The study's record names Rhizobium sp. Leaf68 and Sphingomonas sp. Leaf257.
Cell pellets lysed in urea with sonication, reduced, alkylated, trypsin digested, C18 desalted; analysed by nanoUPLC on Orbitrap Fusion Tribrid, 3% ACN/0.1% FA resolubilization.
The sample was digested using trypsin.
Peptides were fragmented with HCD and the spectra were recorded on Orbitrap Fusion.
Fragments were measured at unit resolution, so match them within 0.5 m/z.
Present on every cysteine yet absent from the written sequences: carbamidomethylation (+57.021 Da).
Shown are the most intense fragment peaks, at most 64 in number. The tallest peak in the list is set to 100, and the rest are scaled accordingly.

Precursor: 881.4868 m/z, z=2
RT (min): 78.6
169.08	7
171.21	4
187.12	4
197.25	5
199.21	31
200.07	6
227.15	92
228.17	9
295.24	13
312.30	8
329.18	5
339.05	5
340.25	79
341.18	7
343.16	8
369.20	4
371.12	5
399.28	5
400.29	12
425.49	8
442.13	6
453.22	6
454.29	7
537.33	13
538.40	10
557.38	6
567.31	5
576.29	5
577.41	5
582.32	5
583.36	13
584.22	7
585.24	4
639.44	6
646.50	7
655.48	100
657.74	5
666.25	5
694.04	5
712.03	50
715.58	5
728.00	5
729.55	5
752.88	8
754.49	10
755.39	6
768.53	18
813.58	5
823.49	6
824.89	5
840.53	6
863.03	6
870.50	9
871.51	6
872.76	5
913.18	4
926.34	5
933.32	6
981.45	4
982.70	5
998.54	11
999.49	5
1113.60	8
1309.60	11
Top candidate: LIILPVDQGFEHGPAR [very high, 99%]
Monoisotopic mass: 1760.9574 Da
Precursor mass error: +1.0 ppm
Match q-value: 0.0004
Measured neutral mass: 1760.959 Da
Stretches of unproven order: P5-V6, P14-R16
Fragment ions: 655.48 y12^2+, 227.15 b2, 340.25 b3, 712.03 y13^2+, 199.21 a2, 768.53 y14^2+, 537.33 y5, 400.29 y4, 998.54 y9, 1309.60 y12, 870.50 y8, 425.49 a4, 312.30 a3, 1113.60 y10, 343.16 y3, 557.38 y10^2+, 871.51 y8 iso1, 813.58 y7, 666.25 y6, 999.49 y9 iso1, 981.45 y9-NH3